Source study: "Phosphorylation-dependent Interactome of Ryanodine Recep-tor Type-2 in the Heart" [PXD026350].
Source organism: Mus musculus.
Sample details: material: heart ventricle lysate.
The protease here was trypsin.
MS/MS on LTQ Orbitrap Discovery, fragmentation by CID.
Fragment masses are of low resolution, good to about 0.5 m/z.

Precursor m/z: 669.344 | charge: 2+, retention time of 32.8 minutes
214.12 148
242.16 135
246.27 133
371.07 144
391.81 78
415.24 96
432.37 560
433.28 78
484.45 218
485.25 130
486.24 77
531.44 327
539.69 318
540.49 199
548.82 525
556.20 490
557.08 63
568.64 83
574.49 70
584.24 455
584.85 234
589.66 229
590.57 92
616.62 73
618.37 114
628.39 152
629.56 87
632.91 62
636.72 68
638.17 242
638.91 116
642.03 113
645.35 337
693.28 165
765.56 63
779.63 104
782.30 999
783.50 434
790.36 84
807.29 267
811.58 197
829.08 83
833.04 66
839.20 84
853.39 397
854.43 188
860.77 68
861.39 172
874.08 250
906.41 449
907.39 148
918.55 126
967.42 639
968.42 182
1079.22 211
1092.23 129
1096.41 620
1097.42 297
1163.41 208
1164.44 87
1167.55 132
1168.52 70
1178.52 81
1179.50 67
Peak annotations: 645.35 = y5; 782.30 = y6; 391.81 = y6++; 853.39 = y7; 967.42 = y8; 484.45 = y8++; 1096.41 = y9; 548.82 = y9++; 1167.55 = y10; 584.24 = y10++; 242.16 = b2; 371.07 = b3; 556.20 = b5; 693.28 = b6; 807.29 = b7; 906.41 = b8; 1163.41 = b10; 415.24 = y3-NH3; 790.36 = b7-NH3; 214.12 = a2; 557.08 = b5 M+1; 854.43 = y7 M+1; 907.39 = b8 M+1; 968.42 = y8 M+1; 1097.42 = y9 M+1; 1164.44 = b10 M+1; 1168.52 = y10 M+1
ID: [Carbamidomethyl]-LAENAHNVWAR (90%)
Modifications: carbamidomethylation on the N-terminus
Intensity explained: 57%
Protein: Ryanodine receptor 2 (Ryr2, E9Q401)
Residues the ladder does not order: W9-A10